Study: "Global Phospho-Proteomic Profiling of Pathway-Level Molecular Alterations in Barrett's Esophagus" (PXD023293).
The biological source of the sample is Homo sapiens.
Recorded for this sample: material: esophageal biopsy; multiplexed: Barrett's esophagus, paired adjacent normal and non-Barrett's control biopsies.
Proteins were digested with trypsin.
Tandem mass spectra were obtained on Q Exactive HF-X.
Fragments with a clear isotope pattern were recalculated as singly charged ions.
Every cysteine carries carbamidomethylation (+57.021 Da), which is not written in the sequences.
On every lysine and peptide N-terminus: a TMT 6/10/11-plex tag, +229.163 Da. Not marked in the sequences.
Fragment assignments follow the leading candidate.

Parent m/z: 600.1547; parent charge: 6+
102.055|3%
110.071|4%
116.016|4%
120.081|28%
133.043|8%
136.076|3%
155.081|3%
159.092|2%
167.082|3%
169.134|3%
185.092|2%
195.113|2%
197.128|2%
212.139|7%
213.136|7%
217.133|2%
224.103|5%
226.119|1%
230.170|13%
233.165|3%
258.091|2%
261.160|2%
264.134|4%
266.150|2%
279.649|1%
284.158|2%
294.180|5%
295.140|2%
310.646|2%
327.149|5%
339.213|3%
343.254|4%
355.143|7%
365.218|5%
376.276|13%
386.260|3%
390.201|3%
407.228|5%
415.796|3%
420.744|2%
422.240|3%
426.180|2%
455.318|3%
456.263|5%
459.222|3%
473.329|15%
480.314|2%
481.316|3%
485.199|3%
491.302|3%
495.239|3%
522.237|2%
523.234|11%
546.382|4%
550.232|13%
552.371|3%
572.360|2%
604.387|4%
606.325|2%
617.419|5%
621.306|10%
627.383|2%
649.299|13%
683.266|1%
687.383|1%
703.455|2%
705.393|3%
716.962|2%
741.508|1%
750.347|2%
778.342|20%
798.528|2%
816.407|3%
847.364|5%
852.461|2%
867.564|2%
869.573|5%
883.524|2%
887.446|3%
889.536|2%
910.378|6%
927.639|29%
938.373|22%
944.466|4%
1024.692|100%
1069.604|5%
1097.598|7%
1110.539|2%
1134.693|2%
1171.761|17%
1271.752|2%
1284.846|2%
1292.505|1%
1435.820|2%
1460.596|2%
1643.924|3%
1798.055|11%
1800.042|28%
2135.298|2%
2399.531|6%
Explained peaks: Imm-E at 102.055 | Imm-F at 120.081 | Imm-C(cam) at 133.043 | GP internal at 155.081 | PS-H2O internal at 167.082 | PV-CO internal at 169.134 | PS internal at 185.092 | PP internal at 195.113 | PV internal at 197.128 | AGP internal at 226.119 | tag ion at 230.170 | FL-CO internal at 233.165 | CP internal at 258.091 | FL internal at 261.160 | PAP internal at 266.150 | PSV internal at 284.158 | PPV internal at 294.180 | CPP internal at 355.143 | APPV internal at 365.218 | y1 at 376.276 | b1 at 390.201 | y3(2+) at 415.796 | PPVAG internal at 422.240 | PCPA internal at 426.180 | y2-H2O at 455.318 | y2 at 473.329 | a2 at 522.237 | PPCPA internal at 523.234 | b2 at 550.232 | PPK internal at 552.371 | y11(3+) at 572.360 | a3 at 621.306 | b3 at 649.299 | a4 at 750.347 | b4 at 778.342 | a5 at 910.378 | y4 at 927.639 | b5 at 938.373 | y5 at 1024.692 | y6 at 1171.761 | y7 at 1284.846 | b8 at 1292.505 | b10 at 1460.596
Rank 1: CCVECPPCPAPPVAGPSVFLFPPKPK
Confidence in the match: 99%
Next best: none in contention
Mods: only the fixed ones
Elemental formula: C156[13C]12H262N35[15N]3O40S4
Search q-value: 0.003
Taxon: Homo sapiens
Measured neutral mass: 3594.885 Da